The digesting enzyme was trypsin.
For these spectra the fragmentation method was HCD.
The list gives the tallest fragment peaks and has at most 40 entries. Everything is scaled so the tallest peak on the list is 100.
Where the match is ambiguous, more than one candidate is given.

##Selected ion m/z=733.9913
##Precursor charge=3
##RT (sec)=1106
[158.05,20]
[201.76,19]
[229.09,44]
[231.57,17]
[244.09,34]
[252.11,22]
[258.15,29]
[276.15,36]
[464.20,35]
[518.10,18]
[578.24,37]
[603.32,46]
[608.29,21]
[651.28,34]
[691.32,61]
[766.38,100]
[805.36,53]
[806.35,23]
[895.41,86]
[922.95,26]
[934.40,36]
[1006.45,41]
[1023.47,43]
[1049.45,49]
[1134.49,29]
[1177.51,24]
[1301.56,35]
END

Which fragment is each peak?
276.15,y2 +EK
603.32,y5 +NNV
766.38,y6 +Y
895.41,y7 +E
1023.47,y8 +Q
464.20,b3 +YYH
578.24,b4 +N
691.32,b5 +I
805.36,b6 +N
934.40,b7 +E
1049.45,b8 +D
1177.51,b9 +Q
258.15,y2-18
1006.45,y8-17
1134.49,y9-17
229.09,int(NN)
244.09,int(NE)
252.11,int(HN)

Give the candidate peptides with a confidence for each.
YYHNINEDQQEYNNVEK
Est. probability: 0.99

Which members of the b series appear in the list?
b3, b4, b5, b6, b7, b8 and b9.

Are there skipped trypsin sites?
No missed cleavages.

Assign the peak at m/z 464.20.
m/z 464.20 is identified as b3, representing the first 3 residues (YYH), charge 1+.